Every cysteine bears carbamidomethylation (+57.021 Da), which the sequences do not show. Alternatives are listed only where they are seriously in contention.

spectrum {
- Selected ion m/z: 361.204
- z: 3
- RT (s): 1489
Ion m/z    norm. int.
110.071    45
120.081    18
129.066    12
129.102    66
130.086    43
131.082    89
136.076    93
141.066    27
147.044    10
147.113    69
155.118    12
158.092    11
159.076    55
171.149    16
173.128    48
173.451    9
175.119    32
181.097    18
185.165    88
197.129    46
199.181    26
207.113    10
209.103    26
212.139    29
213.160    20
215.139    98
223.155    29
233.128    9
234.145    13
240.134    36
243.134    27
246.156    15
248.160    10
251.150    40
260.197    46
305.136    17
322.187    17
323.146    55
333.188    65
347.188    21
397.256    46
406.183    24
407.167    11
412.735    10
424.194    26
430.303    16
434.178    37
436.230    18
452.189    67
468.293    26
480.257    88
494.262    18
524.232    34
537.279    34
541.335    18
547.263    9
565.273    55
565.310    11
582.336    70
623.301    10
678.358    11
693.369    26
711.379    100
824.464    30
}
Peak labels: 110.071: immonium H | 129.102: y(1)-H2O | 130.086: y(1)-NH3 | 131.082: a(2) | 141.066: b(2)-H2O | 147.113: y(1) | 159.076: b(2) | 240.134: b(3)-H2O | 260.197: y(2) | 322.187: int. AHI | 323.146: int. NAH | 347.188: y(6)-H2O^2+ | 397.256: y(3) | 412.735: y(7)^2+ | 436.230: int. NAHI | 452.189: int. ENAH | 468.293: y(4) | 565.310: y(5)-NH3 | 582.336: y(5) | 693.369: y(6)-H2O | 711.379: y(6) | 824.464: y(7)
Assignment: GTVLENAHIK 0.99
Mods: none
Formula: C47H80N14O15
Theoretical neutral mass: 1080.5928 Da
Explained intensity: 44%
Bonds covered: 8 of 9
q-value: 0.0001
From protein: Bifunctional protein GlmU (glmU, A0AA86DXZ7)
Location: 278-287
Taxon: Sulfurospirillum multivorans
Observed mass: 1080.590 Da
Order not fixed by the main ion series: G1-T2

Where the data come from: The study's record names Sulfurospirillum multivorans and Sulfurospirillum cavolei NBRC 109482. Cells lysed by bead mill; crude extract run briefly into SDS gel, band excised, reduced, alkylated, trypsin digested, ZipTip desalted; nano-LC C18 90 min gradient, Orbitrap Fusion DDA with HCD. The proteins were cleaved with trypsin. Peptides were fragmented with HCD and the spectra were recorded on Orbitrap Fusion.